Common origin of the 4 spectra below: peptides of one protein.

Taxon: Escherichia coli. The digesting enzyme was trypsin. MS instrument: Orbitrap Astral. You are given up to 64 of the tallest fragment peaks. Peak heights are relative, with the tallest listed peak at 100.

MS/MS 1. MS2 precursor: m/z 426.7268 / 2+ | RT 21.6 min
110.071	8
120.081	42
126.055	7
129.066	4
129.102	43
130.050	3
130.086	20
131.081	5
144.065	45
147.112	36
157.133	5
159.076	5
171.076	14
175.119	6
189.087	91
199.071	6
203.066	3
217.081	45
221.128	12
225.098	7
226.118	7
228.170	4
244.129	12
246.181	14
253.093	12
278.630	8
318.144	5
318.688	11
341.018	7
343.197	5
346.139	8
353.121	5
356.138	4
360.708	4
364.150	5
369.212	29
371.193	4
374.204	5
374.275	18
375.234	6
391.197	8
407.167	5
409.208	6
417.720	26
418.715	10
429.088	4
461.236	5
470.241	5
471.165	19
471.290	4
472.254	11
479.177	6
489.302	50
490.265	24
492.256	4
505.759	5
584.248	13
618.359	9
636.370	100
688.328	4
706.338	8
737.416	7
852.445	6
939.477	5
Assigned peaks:
147.112 → y1 +K
246.181 → y2 +V
374.275 → y3 +K
489.302 → y4 +D
636.370 → y5 +F
318.688 → y5++
737.416 → y6 +T
369.212 → y6++
217.081 → b2 +DT
364.150 → b3 +F
479.177 → b4 +D
706.338 → b6 +KV
129.102 → y1-H2O
130.086 → y1-NH3
228.170 → y2-H2O
471.290 → y4-H2O
618.359 → y5-H2O
199.071 → b2-H2O
346.139 → b3-H2O
688.328 → b6-H2O
189.087 → a2
417.720 → p-H2O++
852.445 → p
244.129 → DK internal
343.197 → DKV internal
391.197 → FDK internal
490.265 → FDKV internal
120.081 → imm. F
Likeliest peptide: DTFDKVK [0.99]

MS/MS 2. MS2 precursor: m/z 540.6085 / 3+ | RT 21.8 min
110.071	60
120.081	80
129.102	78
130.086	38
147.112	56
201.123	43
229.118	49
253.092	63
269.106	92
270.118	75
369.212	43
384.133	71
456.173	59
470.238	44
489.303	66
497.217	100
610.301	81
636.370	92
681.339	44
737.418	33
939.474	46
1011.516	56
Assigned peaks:
147.112 → y1 +K
489.303 → y4 +DKV
636.370 → y5 +F
737.418 → y6 +T
369.212 → y6++
939.474 → y8 +SD
470.238 → y8++
269.106 → b2 +MH
384.133 → b3 +D
497.217 → b4 +I
610.301 → b5 +I
681.339 → b6 +A
129.102 → y1-H2O
130.086 → y1-NH3
201.123 → DI-CO internal
229.118 → DI internal
253.092 → HD internal
110.071 → imm. H
120.081 → imm. F
Likeliest peptide: MHDIIASDTFDKVK [0.99]

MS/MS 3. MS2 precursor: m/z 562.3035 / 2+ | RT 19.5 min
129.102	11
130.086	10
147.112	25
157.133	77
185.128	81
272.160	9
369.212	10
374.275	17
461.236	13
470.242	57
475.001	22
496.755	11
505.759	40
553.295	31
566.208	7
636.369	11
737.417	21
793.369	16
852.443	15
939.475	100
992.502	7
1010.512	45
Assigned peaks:
147.112 → y1 +K
374.275 → y3 +KV
636.369 → y5 +FD
737.417 → y6 +T
369.212 → y6++
852.443 → y7 +D
939.475 → y8 +S
470.242 → y8++
1010.512 → y9 +A
505.759 → y9++
185.128 → b2 +IA
272.160 → b3 +S
129.102 → y1-H2O
130.086 → y1-NH3
461.236 → y8-H2O++
992.502 → y9-H2O
496.755 → y9-H2O++
157.133 → a2
553.295 → p-H2O++
Likeliest peptide: IASDTFDKVK [0.99]

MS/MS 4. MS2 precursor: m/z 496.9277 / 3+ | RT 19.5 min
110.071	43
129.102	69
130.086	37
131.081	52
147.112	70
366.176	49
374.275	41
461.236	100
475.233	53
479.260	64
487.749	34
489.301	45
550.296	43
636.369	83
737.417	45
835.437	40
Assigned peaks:
147.112 → y1 +K
374.275 → y3 +KV
489.301 → y4 +D
636.369 → y5 +F
737.417 → y6 +T
366.176 → b3 +HDI
479.260 → b4 +I
550.296 → b5 +A
129.102 → y1-H2O
130.086 → y1-NH3
461.236 → y8-H2O++
110.071 → imm. H
Likeliest peptide: HDIIASDTFDKVK [0.99]

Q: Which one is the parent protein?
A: Periplasmic chaperone Spy (spy, P77754).

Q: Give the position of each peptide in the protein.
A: MHDIIASDTFDKVK (87-100), HDIIASDTFDKVK (88-100), IASDTFDKVK (91-100), DTFDKVK (94-100).

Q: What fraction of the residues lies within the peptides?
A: 9% of the sequence (14 out of 161 residues).